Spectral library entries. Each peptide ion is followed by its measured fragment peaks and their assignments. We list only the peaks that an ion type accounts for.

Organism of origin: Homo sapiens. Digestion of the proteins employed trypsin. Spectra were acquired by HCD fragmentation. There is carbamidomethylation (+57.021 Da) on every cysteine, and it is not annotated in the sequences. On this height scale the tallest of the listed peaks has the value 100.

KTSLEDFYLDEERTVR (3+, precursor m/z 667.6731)
MZ 120.081 | ab 9.3 | ann F immonium
MZ 136.076 | ab 23.7 | ann Y immonium
MZ 173.128 | ab 4.9 | ann SL-CO internal
MZ 175.119 | ab 20.8 | ann y1
MZ 201.124 | ab 7.0 | ann SL internal
MZ 212.140 | ab 5.6 | ann b2-H2O
MZ 213.123 | ab 4.3 | ann b2-NH3
MZ 230.150 | ab 7.5 | ann b2
MZ 266.172 | ab 3.8 | ann y4++
MZ 330.694 | ab 12.3 | ann y5++
MZ 375.235 | ab 4.1 | ann y3
MZ 395.215 | ab 31.3 | ann y6++
MZ 509.270 | ab 4.7 | ann y8++
MZ 531.332 | ab 5.2 | ann y4
MZ 559.307 | ab 3.1 | ann b5
MZ 590.803 | ab 6.4 | ann y9++
MZ 643.351 | ab 3.0 | ann y5-NH3
MZ 656.322 | ab 5.7 | ann b6-H2O
MZ 660.382 | ab 6.1 | ann y5
MZ 661.668 | ab 17.7 | ann precursor-H2O+++
MZ 661.999 | ab 37.7 | ann precursor-NH3+++
MZ 664.337 | ab 51.1 | ann y10++
MZ 674.338 | ab 6.8 | ann b6
MZ 713.337 | ab 3.1 | ann y11-NH3++
MZ 721.849 | ab 20.7 | ann y11++
MZ 786.371 | ab 32.7 | ann y12++
MZ 789.424 | ab 11.1 | ann y6
MZ 842.914 | ab 20.3 | ann y13++
MZ 864.406 | ab 5.2 | ann b14++
MZ 877.424 | ab 7.3 | ann y14-H2O++
MZ 886.430 | ab 100.0 | ann y14++
MZ 927.946 | ab 14.4 | ann y15-H2O++
MZ 928.449 | ab 21.1 | ann y15-H2O++ isotope
MZ 936.954 | ab 96.0 | ann y15++
MZ 1000.510 | ab 6.2 | ann y8-NH3
MZ 1163.575 | ab 6.2 | ann y9-NH3
Estimated confidence: 99%

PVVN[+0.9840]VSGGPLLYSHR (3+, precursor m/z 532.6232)
MZ 110.072 | ab 9.4 | ann H immonium
MZ 136.076 | ab 14.6 | ann Y immonium
MZ 158.092 | ab 2.3 | ann y1-NH3
MZ 169.098 | ab 2.2 | ann VS-H2O internal
MZ 169.134 | ab 77.4 | ann a2
MZ 175.119 | ab 39.3 | ann y1
MZ 183.149 | ab 11.8 | ann PL-CO internal
MZ 187.108 | ab 15.8 | ann VS internal
MZ 197.128 | ab 34.4 | ann b2
MZ 211.144 | ab 9.4 | ann PL internal
MZ 212.103 | ab 4.7 | ann GGP internal
MZ 215.103 | ab 11.7 | ann VN[+0.9840] internal
MZ 225.098 | ab 5.7 | ann SH internal
MZ 268.165 | ab 2.3 | ann GPL internal
MZ 281.639 | ab 2.3 | ann y4++
MZ 295.152 | ab 2.9 | ann y2-NH3
MZ 296.197 | ab 5.1 | ann b3
MZ 312.177 | ab 7.6 | ann y2
MZ 314.170 | ab 8.3 | ann VVN[+0.9840] internal
MZ 399.210 | ab 42.6 | ann y3
MZ 411.223 | ab 20.0 | ann b4
MZ 443.250 | ab 4.5 | ann y7++
MZ 443.752 | ab 5.1 | ann y7++ isotope
MZ 471.761 | ab 2.6 | ann y8++
MZ 500.272 | ab 2.8 | ann y9++
MZ 543.787 | ab 5.4 | ann y10++
MZ 562.273 | ab 100.0 | ann y4
MZ 675.357 | ab 67.5 | ann y5
MZ 683.371 | ab 2.3 | ann a8
MZ 693.359 | ab 7.3 | ann b8-H2O
MZ 711.366 | ab 28.2 | ann b8
MZ 788.444 | ab 18.5 | ann y6
MZ 885.496 | ab 17.5 | ann y7
MZ 921.500 | ab 7.1 | ann b10
MZ 942.511 | ab 8.3 | ann y8
MZ 999.534 | ab 17.9 | ann y9
MZ 1086.568 | ab 20.7 | ann y10
Estimated confidence: 99%

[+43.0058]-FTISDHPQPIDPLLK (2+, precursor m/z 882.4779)
MZ 120.081 | ab 22.5 | ann F immonium
MZ 129.102 | ab 53.0 | ann y1-H2O
MZ 130.086 | ab 11.8 | ann y1-NH3
MZ 147.113 | ab 34.1 | ann y1
MZ 163.087 | ab 12.3 | ann a1
MZ 183.149 | ab 17.3 | ann PI-CO internal
MZ 191.081 | ab 11.6 | ann b1
MZ 211.144 | ab 26.7 | ann PI internal
MZ 226.119 | ab 17.5 | ann PQ internal
MZ 242.186 | ab 7.7 | ann y2-H2O
MZ 260.197 | ab 50.4 | ann y2
MZ 274.119 | ab 18.1 | ann b2-H2O
MZ 292.129 | ab 23.2 | ann b2
MZ 324.228 | ab 11.2 | ann PLL internal
MZ 326.171 | ab 22.5 | ann PID internal
MZ 373.281 | ab 9.6 | ann y3
MZ 387.202 | ab 11.9 | ann b3-H2O
MZ 405.214 | ab 11.4 | ann b3
MZ 470.333 | ab 100.0 | ann y4
MZ 536.308 | ab 5.9 | ann PIDPL internal
MZ 551.282 | ab 19.2 | ann PQPID internal
MZ 585.361 | ab 6.3 | ann y5
MZ 716.336 | ab 13.2 | ann a6
MZ 744.331 | ab 22.3 | ann b6
MZ 795.497 | ab 26.0 | ann y7
MZ 873.955 | ab 5.3 | ann precursor-NH3++
MZ 941.447 | ab 4.9 | ann a8
MZ 969.441 | ab 23.2 | ann b8
MZ 1020.608 | ab 35.4 | ann y9
MZ 1157.663 | ab 7.5 | ann y10
MZ 1179.578 | ab 9.2 | ann b10
MZ 1277.582 | ab 14.8 | ann b11-NH3
MZ 1294.606 | ab 60.1 | ann b11
MZ 1359.731 | ab 8.3 | ann y12
MZ 1476.756 | ab 6.5 | ann a13
MZ 1504.743 | ab 11.5 | ann b13
Estimated confidence: 90%

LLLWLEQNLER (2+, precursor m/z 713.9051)
MZ 101.071 | ab 29.2 | ann Q immonium
MZ 159.092 | ab 46.4 | ann W immonium
MZ 175.119 | ab 35.0 | ann y1
MZ 199.180 | ab 80.5 | ann a2
MZ 215.139 | ab 5.2 | ann LE-CO internal
MZ 227.175 | ab 100.0 | ann b2
MZ 243.134 | ab 6.2 | ann LE internal
MZ 272.176 | ab 35.1 | ann LW-CO internal
MZ 300.171 | ab 30.3 | ann LW internal
MZ 304.162 | ab 6.1 | ann y2
MZ 340.261 | ab 11.7 | ann b3
MZ 413.255 | ab 7.6 | ann LLW internal
MZ 514.260 | ab 5.9 | ann y4-NH3
MZ 526.343 | ab 7.5 | ann b4
MZ 531.287 | ab 7.1 | ann y4
MZ 659.348 | ab 27.0 | ann y5
MZ 788.390 | ab 81.2 | ann y6
MZ 884.450 | ab 5.4 | ann y7-NH3
MZ 901.475 | ab 93.8 | ann y7
MZ 1087.554 | ab 99.2 | ann y8
MZ 1200.638 | ab 56.0 | ann y9
Estimated confidence: 99%

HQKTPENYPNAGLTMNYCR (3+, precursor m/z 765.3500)
MZ 110.072 | ab 100.0 | ann H immonium
MZ 136.076 | ab 94.5 | ann Y immonium
MZ 158.092 | ab 6.9 | ann y1-NH3
MZ 175.119 | ab 25.1 | ann y1
MZ 184.108 | ab 10.8 | ann PN-CO internal
MZ 199.108 | ab 11.9 | ann TP internal
MZ 212.103 | ab 48.6 | ann PN internal
MZ 227.103 | ab 19.5 | ann PE internal
MZ 248.114 | ab 7.3 | ann b2-H2O
MZ 249.098 | ab 18.7 | ann b2-NH3
MZ 266.125 | ab 34.7 | ann b2
MZ 283.140 | ab 16.5 | ann PNA internal
MZ 318.123 | ab 10.6 | ann y2-NH3
MZ 323.136 | ab 13.7 | ann PEN-H2O internal
MZ 335.150 | ab 7.6 | ann y2
MZ 340.161 | ab 9.8 | ann PNAG internal
MZ 341.145 | ab 22.1 | ann PEN internal
MZ 491.226 | ab 7.9 | ann b8-NH3++
MZ 498.215 | ab 10.2 | ann y3
MZ 595.225 | ab 7.7 | ann y4-NH3
MZ 612.255 | ab 20.8 | ann y4
MZ 721.366 | ab 6.7 | ann b6
MZ 743.297 | ab 30.5 | ann y5
MZ 844.344 | ab 58.4 | ann y6
MZ 957.431 | ab 17.9 | ann y7
MZ 998.467 | ab 9.7 | ann b8
MZ 1014.452 | ab 52.9 | ann y8
MZ 1085.488 | ab 31.2 | ann y9
MZ 1199.531 | ab 22.6 | ann y10
MZ 1279.562 | ab 7.3 | ann y11-NH3
MZ 1296.585 | ab 37.0 | ann y11
Estimated confidence: 99%